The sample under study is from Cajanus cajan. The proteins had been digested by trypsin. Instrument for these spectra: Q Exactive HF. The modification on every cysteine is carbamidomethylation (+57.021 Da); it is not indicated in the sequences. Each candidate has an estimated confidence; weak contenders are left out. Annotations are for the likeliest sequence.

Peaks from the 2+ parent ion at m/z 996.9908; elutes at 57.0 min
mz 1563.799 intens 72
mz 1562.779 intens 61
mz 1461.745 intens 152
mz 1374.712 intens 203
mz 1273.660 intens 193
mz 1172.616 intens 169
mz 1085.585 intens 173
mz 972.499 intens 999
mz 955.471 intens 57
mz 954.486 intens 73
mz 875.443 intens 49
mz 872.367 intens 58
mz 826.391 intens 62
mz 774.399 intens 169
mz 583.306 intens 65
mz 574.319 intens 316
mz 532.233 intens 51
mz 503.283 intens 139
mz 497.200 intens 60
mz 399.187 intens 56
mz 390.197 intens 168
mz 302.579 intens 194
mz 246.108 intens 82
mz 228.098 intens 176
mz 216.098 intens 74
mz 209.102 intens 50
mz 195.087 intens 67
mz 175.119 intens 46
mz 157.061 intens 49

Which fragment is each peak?
- y3 +NEK, 390.197
- y4 +L, 503.283
- y5 +A, 574.319
- y7 +AE, 774.399
- y8 +T, 875.443
- y9 +P, 972.499
- y10 +L, 1085.585
- y11 +S, 1172.616
- y12 +T, 1273.660
- y13 +T, 1374.712
- y14 +S, 1461.745
- y15 +T, 1562.779
- b3 +SSA, 246.108
- b6 +ANT, 532.233
- y9-H2O, 954.486
- y9-NH3, 955.471
- b2-H2O, 157.061
- b3-H2O, 228.098
- internal NT, 216.098
- internal PTAE, 399.187
- internal PTAEAL, 583.306

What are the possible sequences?
SSAANTSTTSLPTAEALNEK
Estimated probability: 0.99

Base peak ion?
m/z 972.499 is assigned as y9, that is, the last 9 residues (PTAEALNEK), charge 1+.

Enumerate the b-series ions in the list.
b3 and b6.